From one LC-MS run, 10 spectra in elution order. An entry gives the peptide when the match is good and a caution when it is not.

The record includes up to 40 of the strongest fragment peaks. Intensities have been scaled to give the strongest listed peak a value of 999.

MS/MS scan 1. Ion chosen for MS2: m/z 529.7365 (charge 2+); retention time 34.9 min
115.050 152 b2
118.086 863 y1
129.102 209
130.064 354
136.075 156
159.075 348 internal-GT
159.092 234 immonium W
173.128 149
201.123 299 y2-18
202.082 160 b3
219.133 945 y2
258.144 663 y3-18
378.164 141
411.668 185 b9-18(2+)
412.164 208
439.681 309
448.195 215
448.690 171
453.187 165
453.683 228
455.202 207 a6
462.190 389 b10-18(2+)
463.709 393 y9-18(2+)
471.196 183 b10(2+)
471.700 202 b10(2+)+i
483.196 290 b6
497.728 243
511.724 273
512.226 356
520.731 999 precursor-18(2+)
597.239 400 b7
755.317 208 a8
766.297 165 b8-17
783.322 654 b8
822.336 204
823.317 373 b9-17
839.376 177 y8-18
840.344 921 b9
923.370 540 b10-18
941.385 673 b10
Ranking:
- GGSGSHNWGTV [99%]
Protein match: SERPINE1 mRNA-binding protein 1 (Serbp1, Q9CY58)
Residues the ladder does not order: G4-H6

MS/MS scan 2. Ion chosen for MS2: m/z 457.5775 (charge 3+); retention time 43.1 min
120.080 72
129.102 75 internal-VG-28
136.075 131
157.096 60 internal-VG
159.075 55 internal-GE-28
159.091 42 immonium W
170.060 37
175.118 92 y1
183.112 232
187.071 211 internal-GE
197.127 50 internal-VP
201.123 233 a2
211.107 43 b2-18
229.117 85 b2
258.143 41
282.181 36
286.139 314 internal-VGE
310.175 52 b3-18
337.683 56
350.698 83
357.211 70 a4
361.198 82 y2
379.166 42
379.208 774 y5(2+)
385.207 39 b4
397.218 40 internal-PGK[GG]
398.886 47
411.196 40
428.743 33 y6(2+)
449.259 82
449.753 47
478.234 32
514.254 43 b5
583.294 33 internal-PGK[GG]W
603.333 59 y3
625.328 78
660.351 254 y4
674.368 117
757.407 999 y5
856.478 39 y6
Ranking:
- EVVGEVPGK[GG]WR isolated at M+1 [90%]
Protein match: Myomesin-1 (Myom1, Q62234)
Residues the ladder does not order: E1-V2, V3-G4

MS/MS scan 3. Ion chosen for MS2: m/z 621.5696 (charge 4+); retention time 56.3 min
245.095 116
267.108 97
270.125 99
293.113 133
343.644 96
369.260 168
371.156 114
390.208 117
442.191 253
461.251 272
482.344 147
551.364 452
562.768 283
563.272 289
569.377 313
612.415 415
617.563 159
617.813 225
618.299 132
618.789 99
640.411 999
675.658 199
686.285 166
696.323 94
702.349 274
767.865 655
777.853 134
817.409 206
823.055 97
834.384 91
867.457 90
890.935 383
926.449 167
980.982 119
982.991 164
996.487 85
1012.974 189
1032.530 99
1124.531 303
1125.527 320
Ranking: unknown

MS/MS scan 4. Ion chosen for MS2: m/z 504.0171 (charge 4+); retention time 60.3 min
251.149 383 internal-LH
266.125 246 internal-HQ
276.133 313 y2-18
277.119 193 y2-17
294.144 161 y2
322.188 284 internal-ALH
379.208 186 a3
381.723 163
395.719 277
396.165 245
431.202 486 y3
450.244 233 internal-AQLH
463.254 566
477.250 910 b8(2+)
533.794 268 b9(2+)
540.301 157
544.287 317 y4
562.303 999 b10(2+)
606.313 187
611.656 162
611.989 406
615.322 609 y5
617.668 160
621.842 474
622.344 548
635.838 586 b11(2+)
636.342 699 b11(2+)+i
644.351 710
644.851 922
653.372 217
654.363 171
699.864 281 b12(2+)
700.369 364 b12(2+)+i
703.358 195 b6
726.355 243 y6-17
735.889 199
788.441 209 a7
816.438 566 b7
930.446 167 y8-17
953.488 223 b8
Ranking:
- YSRPAQLHIGFQALHQF [99%]
Protein match: Ubiquitin-like modifier-activating enzyme 1 (Uba1, Q02053)
Residues the ladder does not order: Y1-Q6, Q16-F17

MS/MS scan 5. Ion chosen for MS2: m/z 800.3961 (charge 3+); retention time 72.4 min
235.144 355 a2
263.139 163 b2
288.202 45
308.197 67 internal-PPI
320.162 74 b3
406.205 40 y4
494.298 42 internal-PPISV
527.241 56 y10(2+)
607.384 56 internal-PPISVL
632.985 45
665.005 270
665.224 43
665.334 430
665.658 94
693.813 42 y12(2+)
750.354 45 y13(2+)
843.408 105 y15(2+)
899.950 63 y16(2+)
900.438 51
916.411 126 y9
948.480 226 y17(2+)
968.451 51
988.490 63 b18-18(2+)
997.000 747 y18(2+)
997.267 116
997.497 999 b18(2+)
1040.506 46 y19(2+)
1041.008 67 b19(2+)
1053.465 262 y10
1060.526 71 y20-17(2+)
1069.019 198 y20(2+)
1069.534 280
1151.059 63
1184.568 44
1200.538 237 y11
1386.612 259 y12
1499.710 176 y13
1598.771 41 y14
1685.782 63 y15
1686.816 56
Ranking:
- VYGSPPISVLWFHD[Dehydrated]GNEISSGR [65%]
- VYGSPPISVLWFHDGNE[Dehydrated]ISSGR [20%]
Protein match: Titin (Ttn, A2ASS6)

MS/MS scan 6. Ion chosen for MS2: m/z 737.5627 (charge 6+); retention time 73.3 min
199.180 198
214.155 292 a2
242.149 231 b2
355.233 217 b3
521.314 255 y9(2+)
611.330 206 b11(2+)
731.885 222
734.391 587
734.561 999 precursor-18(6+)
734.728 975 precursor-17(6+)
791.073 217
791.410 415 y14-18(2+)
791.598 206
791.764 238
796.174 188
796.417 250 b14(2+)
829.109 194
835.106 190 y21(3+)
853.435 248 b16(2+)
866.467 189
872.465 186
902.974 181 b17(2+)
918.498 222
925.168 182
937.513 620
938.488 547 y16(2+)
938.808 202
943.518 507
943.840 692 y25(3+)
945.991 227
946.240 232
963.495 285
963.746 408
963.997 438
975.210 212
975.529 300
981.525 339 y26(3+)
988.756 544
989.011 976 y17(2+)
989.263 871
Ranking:
- QLLLTADD[Dehydrated]RVNPC[Carbamidomethyl]IGGVILFHETLYEKADDGRPFPQVIK [15%]
- QLLLTAD[Dehydrated]DRVNPC[Carbamidomethyl]IGGVILFHETLYEKADDGRPFPQVIK [15%]
- QLLLT[Dehydrated]ADDRVNPC[Carbamidomethyl]IGGVILFHETLYEKADDGRPFPQVIK [10%]

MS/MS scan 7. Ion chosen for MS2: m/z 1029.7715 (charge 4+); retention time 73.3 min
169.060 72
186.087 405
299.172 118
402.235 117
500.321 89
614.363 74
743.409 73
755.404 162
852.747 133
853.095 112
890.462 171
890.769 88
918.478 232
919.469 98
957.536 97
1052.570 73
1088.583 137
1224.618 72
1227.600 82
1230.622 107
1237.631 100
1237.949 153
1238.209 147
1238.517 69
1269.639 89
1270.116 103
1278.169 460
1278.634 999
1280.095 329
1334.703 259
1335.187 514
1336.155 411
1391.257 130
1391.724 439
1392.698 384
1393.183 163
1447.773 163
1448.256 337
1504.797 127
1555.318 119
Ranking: not identified

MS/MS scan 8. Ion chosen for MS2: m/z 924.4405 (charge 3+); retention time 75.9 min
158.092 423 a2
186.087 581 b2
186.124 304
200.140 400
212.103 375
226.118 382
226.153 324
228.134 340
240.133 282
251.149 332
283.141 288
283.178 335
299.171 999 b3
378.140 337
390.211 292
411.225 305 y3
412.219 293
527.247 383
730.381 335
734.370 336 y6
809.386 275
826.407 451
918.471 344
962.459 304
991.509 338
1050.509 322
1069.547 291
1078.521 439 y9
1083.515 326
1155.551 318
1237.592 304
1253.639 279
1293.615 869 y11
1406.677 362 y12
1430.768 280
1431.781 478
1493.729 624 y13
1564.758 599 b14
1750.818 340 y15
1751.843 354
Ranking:
- NALFC[Carbamidomethyl]LETAWASISQSQESHVYTK isolated at M+1 [45%]

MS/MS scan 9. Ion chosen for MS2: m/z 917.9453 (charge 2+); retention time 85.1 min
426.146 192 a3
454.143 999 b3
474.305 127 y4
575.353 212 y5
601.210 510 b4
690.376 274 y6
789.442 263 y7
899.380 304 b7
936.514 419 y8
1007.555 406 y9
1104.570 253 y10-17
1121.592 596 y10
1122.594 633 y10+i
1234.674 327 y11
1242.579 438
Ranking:
- C[Pyro-carbamidomethyl]YFFLNAFVDTAQKK [70%]

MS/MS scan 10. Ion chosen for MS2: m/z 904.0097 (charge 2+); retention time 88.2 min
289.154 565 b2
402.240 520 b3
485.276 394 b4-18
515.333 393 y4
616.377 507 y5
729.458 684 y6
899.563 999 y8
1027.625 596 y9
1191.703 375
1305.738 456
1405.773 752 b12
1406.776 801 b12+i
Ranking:
- [Formyl]-FLITNYQGILTLNIR [85%]
Protein match: Myosin-binding protein C, fast-type (Mybpc2, Q5XKE0)
Residues the ladder does not order: F1-L2, T4-Y6, G8-I9, N13-R15

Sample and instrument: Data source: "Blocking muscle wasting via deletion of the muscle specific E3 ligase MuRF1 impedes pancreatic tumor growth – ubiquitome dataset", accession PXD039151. Derived from Mus musculus. Tibialis anterior muscles pooled per group (3-6 mice), proteins extracted and trypsin digested, diGly (K-ε-GG) peptides enriched with the PTMScan Ubiquitin Remnant Motif kit, LC-MS/MS on Orbitrap Fusion Lumos. Recorded for this sample: material: tibialis anterior muscle (pooled); extract: diGly (K-ε-GG) ubiquitin remnant peptide enrichment. Protease: trypsin. Instrument: Orbitrap Fusion Lumos (fragmentation by HCD).